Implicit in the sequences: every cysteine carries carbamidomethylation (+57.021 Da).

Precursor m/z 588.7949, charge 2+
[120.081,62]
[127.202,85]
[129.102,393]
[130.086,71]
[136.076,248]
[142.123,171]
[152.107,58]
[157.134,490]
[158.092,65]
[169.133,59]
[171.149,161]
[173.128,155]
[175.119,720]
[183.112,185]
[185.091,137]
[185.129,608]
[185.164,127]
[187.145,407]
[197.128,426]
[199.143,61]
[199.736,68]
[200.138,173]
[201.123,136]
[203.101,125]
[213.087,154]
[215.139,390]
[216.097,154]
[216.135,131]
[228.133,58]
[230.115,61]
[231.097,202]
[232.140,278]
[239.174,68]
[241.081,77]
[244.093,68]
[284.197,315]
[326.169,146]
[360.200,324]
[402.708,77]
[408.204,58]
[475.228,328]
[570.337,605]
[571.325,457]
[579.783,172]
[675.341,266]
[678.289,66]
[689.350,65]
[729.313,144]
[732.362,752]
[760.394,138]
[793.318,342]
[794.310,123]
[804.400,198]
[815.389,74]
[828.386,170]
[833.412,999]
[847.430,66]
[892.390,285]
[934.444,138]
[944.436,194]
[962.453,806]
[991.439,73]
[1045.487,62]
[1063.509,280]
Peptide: LTETGSLDANR [secure]
Calculated monoisotopic mass: 1175.5782 Da; Precursor mass error: -2.5 ppm; Bonds covered: 8 of 10; Observed mass: 1175.575 Da; Order not shown by the fragments: S6-L7, A9-N10
Marked peaks:
158.092,y(1)-NH3
173.128,int SL-CO
175.119,y(1)
183.112,int SL-H2O
187.145,a(2)
197.128,b(2)-H2O
201.123,int SL
203.101,int TE-CO
213.087,int TE-H2O
215.139,b(2)
231.097,int TE
326.169,b(3)-H2O
360.200,y(3)
408.204,y(8)-H2O 2+
475.228,y(4)
675.341,y(6)
732.362,y(7)
833.412,y(8)
944.436,y(9)-H2O
962.453,y(9)
1045.487,y(10)-H2O
1063.509,y(10)

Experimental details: Proteolysis: trypsin. Fragmentation method: HCD.